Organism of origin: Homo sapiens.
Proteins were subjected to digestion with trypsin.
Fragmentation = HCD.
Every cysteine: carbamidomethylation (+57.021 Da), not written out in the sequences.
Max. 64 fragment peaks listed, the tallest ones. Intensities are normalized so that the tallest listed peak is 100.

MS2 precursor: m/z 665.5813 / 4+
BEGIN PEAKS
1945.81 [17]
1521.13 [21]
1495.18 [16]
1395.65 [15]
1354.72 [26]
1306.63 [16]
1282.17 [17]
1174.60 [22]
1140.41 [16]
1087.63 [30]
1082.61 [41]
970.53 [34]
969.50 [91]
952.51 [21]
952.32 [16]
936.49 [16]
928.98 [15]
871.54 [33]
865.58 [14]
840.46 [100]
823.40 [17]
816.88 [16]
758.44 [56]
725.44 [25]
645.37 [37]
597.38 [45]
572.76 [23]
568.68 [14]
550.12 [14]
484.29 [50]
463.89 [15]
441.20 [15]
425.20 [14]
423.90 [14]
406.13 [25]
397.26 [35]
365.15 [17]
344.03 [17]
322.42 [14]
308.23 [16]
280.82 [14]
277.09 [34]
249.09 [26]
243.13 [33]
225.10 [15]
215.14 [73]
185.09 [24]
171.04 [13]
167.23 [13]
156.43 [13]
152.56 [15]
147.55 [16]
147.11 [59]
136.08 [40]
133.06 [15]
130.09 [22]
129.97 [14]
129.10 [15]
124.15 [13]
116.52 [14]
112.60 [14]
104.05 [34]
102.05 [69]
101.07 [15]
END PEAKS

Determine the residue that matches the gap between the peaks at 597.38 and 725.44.
Peak-to-peak difference 128.06; matches glutamine (Q), residue mass 128.06.

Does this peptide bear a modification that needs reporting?
Yes, the following: oxidation on M1.

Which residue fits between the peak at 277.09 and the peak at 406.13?
Difference 129.04, in line with glutamate (E) (residue mass 129.04).

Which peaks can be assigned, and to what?
* 840.46 = y7
* 969.50 = y8
* 102.05 = imm(E)
* 147.11 = y1
* 484.29 = y4
* 597.38 = y5
* 397.26 = y3
* 104.05 = imm(M)
* 277.09 = b2
* 249.09 = a2
* 1354.72 = y12
* 725.44 = y6
* 406.13 = b3
* 1174.60 = b10
* 130.09 = y1-NH3
* 129.10 = y1-H2O
* 101.07 = imm(Q)
* 280.82 = y7(3+)

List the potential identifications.
M(ox)EEIGRISIEMNGTLEDQLSHLK - secure